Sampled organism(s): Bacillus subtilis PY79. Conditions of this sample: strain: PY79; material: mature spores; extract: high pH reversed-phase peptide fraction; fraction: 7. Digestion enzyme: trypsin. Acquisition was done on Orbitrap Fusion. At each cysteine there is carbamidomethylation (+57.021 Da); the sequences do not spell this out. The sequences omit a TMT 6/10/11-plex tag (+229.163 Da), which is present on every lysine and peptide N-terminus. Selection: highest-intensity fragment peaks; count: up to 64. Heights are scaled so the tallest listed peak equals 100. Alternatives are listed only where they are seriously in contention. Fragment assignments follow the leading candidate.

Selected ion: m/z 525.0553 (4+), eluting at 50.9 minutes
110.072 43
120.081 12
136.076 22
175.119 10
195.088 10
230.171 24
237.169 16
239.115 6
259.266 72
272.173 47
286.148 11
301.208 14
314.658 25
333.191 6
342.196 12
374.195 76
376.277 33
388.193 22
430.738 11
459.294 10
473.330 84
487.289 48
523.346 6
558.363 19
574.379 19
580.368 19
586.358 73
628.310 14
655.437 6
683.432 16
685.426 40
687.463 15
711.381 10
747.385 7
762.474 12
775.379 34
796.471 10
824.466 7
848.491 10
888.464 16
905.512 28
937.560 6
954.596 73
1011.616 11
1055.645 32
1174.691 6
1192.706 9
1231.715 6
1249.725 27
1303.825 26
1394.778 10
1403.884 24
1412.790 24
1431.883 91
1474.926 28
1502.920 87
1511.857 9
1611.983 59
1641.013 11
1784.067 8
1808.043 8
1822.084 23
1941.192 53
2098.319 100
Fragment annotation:
ion	m/z
y1	175.119
y2	272.173
y6	954.596
y7	1055.645
y8	1192.706
y9	1249.725
y10	1412.790
y11	1511.857
b1	301.208
b2	487.289
b3	586.358
b4	685.426
b5	848.491
b6	905.512
y8-H2O	1174.691
y9-H2O	1231.715
y10-H2O	1394.778
b12-H2O	1808.043
a2	459.294
a3	558.363
internal TPVK	655.437
internal PVKE	683.432
Imm-H	110.072
Imm-Y	136.076
tag ion	230.171
Leading candidate: AWVVYGHTPVKEPR (secure)
Modified residues: only the fixed ones | Precursor error: -0.8 ppm | Matched intensity: 36% | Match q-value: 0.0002 | From protein: Bis(5'-nucleosyl)-tetraphosphatase PrpE [asymmetrical] (prpE, O31614) | Measured neutral mass: 2096.192 Da | Residues the ladder does not order: P9-E12
Looks chimeric with: HGM(ox)GFILTPK, 3+, precursor 525.64. Ions: y1 376.277, y2 473.330, y3 574.379, b4 628.310, y4 687.463, b5 775.379, b6 888.464